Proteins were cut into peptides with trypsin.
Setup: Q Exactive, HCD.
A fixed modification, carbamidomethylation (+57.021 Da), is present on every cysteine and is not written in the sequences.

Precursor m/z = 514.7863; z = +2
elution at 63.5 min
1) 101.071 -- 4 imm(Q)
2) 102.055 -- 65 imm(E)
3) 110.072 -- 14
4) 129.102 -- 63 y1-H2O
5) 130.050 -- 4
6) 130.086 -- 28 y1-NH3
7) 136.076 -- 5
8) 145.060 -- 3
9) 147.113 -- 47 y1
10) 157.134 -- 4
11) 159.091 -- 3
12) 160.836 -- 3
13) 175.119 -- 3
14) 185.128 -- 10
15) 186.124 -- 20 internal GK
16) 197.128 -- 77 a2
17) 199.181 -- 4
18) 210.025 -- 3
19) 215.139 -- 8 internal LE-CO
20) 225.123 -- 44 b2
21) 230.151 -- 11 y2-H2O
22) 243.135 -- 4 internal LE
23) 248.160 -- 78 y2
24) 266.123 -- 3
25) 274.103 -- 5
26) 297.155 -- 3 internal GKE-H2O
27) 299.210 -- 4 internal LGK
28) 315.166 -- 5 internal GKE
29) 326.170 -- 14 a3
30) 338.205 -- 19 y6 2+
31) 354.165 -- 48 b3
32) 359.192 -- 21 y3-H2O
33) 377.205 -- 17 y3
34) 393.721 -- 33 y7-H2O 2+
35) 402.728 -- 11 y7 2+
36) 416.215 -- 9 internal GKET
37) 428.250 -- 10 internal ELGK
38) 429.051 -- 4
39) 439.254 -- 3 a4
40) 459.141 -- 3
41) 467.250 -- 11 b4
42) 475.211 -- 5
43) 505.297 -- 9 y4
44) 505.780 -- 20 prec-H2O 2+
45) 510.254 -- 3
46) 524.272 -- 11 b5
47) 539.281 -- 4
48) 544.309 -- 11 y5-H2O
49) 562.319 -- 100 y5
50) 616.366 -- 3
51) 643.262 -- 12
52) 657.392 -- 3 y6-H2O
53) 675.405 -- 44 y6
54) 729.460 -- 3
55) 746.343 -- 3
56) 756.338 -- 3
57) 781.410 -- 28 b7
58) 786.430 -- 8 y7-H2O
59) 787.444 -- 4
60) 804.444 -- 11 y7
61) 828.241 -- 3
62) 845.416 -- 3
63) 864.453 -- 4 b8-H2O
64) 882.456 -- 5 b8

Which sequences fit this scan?
(-17.03)-QLELGKETK - 99%